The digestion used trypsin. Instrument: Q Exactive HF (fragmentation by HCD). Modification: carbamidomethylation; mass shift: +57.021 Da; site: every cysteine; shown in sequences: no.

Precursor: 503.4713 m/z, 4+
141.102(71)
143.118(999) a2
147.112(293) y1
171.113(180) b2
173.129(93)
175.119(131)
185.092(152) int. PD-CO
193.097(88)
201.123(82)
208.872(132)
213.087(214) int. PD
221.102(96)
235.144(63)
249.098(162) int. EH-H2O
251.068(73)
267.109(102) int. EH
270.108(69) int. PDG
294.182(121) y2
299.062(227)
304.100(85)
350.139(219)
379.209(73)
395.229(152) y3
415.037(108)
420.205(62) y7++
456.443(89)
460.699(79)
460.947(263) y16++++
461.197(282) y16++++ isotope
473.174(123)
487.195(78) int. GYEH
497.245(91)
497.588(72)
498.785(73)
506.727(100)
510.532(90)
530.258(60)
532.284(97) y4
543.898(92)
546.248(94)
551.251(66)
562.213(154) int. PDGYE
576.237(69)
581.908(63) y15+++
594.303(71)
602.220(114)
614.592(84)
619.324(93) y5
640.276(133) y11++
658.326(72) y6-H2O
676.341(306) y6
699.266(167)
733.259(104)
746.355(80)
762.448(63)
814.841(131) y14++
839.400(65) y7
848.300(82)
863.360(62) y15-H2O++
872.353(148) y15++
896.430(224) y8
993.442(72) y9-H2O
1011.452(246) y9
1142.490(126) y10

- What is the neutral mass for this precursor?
  From (m/z − 1.00728) × 4 we get 2009.856 Da.

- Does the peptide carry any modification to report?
  Yes, this peptide carries deamidation on N10.

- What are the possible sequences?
  GIPDGYEHMN[+0.9840]GYGSHTFK (99%)